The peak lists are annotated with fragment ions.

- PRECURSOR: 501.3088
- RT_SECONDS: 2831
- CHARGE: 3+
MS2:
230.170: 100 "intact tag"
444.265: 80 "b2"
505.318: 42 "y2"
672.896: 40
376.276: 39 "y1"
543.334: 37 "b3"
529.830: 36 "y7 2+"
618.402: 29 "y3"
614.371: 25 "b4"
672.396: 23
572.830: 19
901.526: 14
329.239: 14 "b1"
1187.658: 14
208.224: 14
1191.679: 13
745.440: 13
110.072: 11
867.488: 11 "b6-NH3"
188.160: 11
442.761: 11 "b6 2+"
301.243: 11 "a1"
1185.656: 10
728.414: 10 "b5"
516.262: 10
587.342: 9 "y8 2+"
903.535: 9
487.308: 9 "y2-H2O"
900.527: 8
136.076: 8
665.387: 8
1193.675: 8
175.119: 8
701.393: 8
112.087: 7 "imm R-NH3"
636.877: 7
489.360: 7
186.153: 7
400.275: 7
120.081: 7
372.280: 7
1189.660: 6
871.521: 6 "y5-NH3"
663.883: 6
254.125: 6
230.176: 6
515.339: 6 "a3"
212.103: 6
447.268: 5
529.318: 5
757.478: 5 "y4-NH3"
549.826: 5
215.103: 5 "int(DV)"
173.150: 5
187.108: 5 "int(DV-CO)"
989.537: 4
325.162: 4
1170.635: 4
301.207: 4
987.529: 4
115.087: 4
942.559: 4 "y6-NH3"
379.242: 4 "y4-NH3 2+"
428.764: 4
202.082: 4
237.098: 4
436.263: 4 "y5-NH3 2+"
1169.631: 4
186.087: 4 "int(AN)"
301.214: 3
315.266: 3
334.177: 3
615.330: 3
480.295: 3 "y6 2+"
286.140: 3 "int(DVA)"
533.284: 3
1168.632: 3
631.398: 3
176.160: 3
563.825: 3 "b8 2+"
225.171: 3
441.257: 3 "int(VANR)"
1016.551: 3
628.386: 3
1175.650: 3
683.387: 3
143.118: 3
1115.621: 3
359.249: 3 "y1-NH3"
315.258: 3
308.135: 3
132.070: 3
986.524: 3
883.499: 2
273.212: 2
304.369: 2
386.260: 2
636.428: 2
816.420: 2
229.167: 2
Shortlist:
1. [TMT6plex]-VDVANRLEK[TMT6plex] [very high]
Elemental formula: C60[13C]8H118N16[15N]2O19
Theoretical neutral mass: 1500.9030 Da
Mass error: +1.1 ppm
Intensity explained: 54%
Backbone bonds with an ion: 8 of 8
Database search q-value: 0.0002
Source protein: Periplakin (PPL, O60437)
Location: 611-619
Residues the ladder does not order: none

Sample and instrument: Taxon: Homo sapiens. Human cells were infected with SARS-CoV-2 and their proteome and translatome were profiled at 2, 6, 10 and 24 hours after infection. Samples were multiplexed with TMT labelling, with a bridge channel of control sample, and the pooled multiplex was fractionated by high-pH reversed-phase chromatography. Sample conditions: run type: fraction series; material: cells; fraction: 4. Protease for the digest: trypsin. Mass spectrometer: Q Exactive HF. Fragmentation method: HCD.